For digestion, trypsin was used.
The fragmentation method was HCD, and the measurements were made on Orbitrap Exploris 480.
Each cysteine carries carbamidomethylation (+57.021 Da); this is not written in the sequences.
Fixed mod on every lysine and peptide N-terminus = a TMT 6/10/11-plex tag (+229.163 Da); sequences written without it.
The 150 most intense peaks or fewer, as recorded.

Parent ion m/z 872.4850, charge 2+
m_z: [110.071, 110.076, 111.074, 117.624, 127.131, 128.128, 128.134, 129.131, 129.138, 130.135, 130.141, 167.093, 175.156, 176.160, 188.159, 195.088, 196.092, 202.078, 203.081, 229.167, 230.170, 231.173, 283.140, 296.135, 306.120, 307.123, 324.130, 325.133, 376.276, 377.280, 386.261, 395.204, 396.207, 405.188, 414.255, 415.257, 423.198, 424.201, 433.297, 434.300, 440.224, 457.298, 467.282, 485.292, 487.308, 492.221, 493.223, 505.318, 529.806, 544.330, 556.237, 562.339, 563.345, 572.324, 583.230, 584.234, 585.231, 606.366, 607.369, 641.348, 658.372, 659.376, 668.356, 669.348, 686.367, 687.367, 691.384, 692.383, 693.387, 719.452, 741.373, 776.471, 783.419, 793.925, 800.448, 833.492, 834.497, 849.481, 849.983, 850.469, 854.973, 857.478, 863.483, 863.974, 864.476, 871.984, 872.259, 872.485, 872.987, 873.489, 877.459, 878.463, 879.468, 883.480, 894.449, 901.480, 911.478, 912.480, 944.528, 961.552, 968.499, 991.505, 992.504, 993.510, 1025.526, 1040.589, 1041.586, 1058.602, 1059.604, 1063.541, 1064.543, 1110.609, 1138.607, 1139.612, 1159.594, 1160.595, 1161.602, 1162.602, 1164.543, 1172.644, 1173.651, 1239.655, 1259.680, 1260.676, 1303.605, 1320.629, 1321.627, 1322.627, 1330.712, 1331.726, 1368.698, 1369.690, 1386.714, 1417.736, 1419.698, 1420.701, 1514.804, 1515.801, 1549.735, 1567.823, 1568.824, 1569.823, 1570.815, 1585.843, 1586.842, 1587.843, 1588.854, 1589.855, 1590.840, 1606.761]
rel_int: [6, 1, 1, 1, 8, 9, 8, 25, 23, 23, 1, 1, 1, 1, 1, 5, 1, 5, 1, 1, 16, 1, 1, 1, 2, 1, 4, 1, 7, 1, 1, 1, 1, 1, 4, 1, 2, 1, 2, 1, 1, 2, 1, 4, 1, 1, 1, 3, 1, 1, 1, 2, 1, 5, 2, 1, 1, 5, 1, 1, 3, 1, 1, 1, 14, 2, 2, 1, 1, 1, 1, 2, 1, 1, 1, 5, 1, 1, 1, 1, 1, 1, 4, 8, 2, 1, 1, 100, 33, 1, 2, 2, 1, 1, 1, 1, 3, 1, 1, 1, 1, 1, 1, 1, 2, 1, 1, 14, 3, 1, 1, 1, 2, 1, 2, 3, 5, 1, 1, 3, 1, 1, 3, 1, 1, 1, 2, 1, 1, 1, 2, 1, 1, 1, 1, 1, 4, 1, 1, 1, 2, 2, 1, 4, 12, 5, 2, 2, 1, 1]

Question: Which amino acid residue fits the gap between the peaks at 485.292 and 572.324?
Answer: The spacing of 87.032 matches serine (S), whose residue mass is 87.032.

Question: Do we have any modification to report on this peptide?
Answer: No reportable modification.

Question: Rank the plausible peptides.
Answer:
* PSASNPQGGITEK [0.99]

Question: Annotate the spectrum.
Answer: 376.276 y1 | 505.318 y2 | 606.366 y3 | 719.452 y4 | 776.471 y5 | 833.492 y6 | 961.552 y7 | 1058.602 y8 | 529.806 y8++ | 1172.644 y9 | 1259.680 y10 | 1330.712 y11 | 1417.736 y12 | 414.255 b2 | 485.292 b3 | 572.324 b4 | 686.367 b5 | 783.419 b6 | 911.478 b7 | 968.499 b8 | 1025.526 b9 | 1138.607 b10 | 1239.655 b11 | 1368.698 b12 | 487.308 y2-H2O | 944.528 y7-NH3 | 1040.589 y8-H2O | 467.282 b3-H2O | 668.356 b5-H2O | 894.449 b7-NH3 | 386.261 a2 | 457.298 a3 | 544.330 a4 | 658.372 a5 | 883.480 a7 | 1110.609 a10 | 863.483 parent-H2O++ | 863.974 parent-NH3++ | 872.485 parent++ | 283.140 internal PQG | 230.170 cleaved tag | 127.131 tag reporter | 128.128 tag reporter | 128.134 tag reporter | 129.131 tag reporter | 129.138 tag reporter | 130.135 tag reporter | 130.141 tag reporter | 231.173 cleaved tag iso1 | 377.280 y1 iso1 | 415.257 b2 iso1 | 607.369 y3 iso1 | 659.376 a5 iso1 | 687.367 b5 iso1 | 834.497 y6 iso1 | 864.476 parent-NH3++ iso1 | 872.987 parent++ iso1 | 873.489 parent++ iso2 | 912.480 b7 iso1 | 1041.586 y8-H2O iso1 | 1059.604 y8 iso1 | 1139.612 b10 iso1 | 1173.651 y9 iso1 | 1260.676 y10 iso1 | 1331.726 y11 iso1 | 1369.690 b12 iso1

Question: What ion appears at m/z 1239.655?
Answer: That's b11 at m/z 1239.655, in other words the first 11 residues (PSASNPQGGIT), charge 1+.

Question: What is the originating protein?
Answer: Large ribosomal subunit protein uL24 (rplX, A0A411DNG5, Chryseobacterium indologenes), residues 55 to 67.

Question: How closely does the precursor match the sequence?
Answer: Referenced to the computed m/z of 872.4857, the error is -0.8 ppm.